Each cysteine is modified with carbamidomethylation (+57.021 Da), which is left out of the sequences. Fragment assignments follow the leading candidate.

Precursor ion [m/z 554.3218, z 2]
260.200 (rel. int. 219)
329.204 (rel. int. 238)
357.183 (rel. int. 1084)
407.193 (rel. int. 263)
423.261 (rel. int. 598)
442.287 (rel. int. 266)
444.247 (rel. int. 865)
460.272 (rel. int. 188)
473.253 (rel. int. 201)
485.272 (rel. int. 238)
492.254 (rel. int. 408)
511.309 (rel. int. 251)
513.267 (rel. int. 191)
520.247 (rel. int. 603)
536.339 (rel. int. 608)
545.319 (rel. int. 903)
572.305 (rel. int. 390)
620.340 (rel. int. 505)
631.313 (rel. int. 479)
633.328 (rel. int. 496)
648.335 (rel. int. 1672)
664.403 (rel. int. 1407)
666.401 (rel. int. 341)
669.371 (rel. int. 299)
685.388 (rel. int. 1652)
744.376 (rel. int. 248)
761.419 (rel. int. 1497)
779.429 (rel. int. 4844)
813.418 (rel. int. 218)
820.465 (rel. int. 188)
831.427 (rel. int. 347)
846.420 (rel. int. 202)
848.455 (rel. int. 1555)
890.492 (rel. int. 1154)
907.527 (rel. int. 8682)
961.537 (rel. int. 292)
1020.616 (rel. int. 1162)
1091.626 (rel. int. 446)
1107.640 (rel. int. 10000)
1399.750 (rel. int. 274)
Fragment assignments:
260.20 y2
423.26 y3
536.34 y4
664.40 y5
779.43 y6
907.53 y7
1020.62 y8
444.25 b4
572.31 b5
685.39 b6
848.46 b7
961.54 b8
761.42 y6-H2O
890.49 y7-NH3
831.43 b7-NH3
545.32 parent-H2O^2
1107.64 parent
485.27 internal-LKDQ
Top candidate: SLKDQLYIK (99%)
PTMs: none; Chemical formula: C51H86N12O15; Precursor mass error: -4.1 ppm; Intensity explained: 80%; Bonds covered: 8 of 8; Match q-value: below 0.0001; From protein: Mechanosensitive ion channel protein MscS (BKM63_11355, A0A1J7CRE8); Precursor neutral mass: 1106.629 Da

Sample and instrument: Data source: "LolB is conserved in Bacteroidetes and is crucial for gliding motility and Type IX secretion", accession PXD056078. The material is from Flavobacterium johnsoniae. The proteins were cleaved with trypsin. The spectra were recorded on timsTOF Pro.